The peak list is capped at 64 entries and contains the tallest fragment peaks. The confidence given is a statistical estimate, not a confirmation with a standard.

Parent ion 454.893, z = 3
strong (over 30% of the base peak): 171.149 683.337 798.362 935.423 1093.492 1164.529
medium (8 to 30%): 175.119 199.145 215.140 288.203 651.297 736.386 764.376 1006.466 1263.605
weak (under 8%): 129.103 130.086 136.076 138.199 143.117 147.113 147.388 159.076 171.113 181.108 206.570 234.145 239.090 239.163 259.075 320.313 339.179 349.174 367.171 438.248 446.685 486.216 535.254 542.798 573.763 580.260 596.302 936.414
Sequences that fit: unknown
Precursor neutral mass: 1361.657 Da

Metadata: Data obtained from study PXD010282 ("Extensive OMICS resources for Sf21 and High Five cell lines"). The study's record names Spodoptera frugiperda and Trichoplusia ni. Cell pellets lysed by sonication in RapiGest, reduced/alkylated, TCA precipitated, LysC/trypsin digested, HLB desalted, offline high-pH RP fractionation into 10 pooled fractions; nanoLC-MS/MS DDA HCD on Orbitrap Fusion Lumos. Sample details: strain: High Five; material: cells; extract: tryptic peptides, high pH reversed-phase prefractionated; method: MaxQuant Andromeda peak list, HCD FTMS. Proteolysis: trypsin. The peak lists were processed by MaxQuant, which moves fragments of known charge to their 1+ m/z.